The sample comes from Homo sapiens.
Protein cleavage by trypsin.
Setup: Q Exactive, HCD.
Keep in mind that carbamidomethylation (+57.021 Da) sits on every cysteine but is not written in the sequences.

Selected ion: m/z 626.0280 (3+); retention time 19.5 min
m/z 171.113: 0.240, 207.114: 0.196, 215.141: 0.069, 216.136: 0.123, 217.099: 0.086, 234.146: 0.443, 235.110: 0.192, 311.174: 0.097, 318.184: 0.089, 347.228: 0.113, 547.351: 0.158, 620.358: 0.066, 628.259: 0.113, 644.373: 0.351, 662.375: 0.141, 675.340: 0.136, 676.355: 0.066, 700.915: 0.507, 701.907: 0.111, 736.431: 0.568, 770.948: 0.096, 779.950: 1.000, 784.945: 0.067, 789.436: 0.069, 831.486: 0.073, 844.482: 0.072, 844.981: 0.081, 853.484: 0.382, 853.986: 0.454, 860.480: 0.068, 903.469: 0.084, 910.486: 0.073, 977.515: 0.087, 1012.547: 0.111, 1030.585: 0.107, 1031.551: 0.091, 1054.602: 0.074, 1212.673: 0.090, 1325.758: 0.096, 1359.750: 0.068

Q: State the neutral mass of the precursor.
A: With 1.00728 as the proton mass, (m/z − 1.00728) × 3 = 1875.062 Da.

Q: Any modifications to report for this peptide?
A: Yes: deamidation on N13.

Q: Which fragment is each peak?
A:
y2 234.146
y3 347.228
y5 547.351
y6 662.375
y10 1030.585
y12^2 644.373
y13^2 700.915
y14^2 736.431
y15^2 779.950
y16^2 853.484
b2 171.113
b3 318.184
y2-H2O 216.136
y15-H2O^2 770.948
y16-H2O^2 844.482
p-NH3^3 620.358
int. FS-CO 207.114
int. IT 215.141
int. FS-H2O 217.099
int. FS 235.110
y16-H2O^2+i 844.981
y16^2+i 853.986

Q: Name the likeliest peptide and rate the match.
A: GLFSAITRPTAVN[Deamidated]SLISK (prob. 99%)

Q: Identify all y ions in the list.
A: y2, y3, y5, y6, y10, y12, y13, y14, y15 and y16.

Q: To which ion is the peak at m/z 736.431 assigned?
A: The peak at m/z 736.431 is y14^2: the last 14 residues (AITRPTAVNSLISK), charge 2+.

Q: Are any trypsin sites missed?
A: No.